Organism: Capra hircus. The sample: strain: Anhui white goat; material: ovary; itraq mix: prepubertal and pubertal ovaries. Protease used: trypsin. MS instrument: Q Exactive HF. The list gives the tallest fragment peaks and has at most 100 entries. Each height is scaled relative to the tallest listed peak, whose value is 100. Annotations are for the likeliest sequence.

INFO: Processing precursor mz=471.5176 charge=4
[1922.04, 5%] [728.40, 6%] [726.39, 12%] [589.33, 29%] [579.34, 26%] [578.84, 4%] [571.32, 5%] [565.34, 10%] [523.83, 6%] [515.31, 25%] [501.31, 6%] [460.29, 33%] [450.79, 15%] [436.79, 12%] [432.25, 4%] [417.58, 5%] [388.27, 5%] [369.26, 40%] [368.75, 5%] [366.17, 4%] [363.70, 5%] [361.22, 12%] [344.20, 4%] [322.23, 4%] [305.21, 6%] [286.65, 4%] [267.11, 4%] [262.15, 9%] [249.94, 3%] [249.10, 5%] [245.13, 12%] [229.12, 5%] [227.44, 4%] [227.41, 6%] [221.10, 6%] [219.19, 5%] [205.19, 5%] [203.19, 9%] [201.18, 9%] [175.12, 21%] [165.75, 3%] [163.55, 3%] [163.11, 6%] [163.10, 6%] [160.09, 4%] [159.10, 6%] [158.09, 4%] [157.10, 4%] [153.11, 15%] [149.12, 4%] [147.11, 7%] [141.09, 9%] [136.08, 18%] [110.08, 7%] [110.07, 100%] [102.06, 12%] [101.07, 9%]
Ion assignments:
175.12  y1 +R
262.15  y2 +S
361.22  y3 +V
460.29  y4 +V
589.33  y5 +E
726.39  y6 +H
363.70  y6++
369.26  b1++ +(itraq8)-K(itraq8)
450.79  b2++ +Y
515.31  b3++ +E
579.34  b4++ +Q
432.25  b5+++ +H
158.09  y1-NH3
245.13  y2-NH3
571.32  y5-H2O
229.12  internal EV
249.10  internal HE-H2O
267.11  internal HE
366.17  internal HEV
101.07  imm. Q
102.06  imm. E
110.07  imm. H
136.08  imm. Y
Likeliest peptide: (itraq8)-K(itraq8)YEQHEVVSR
How sure: almost certain, 99%
Alternatives: n/a
Formula: C69[13C]14H135N23[15N]2O24
Calculated monoisotopic mass: 1882.0522 Da
Mass error: -5.8 ppm
Matched intensity: 67%
Precursor neutral mass: 1882.041 Da
Residues whose order the peaks leave open: none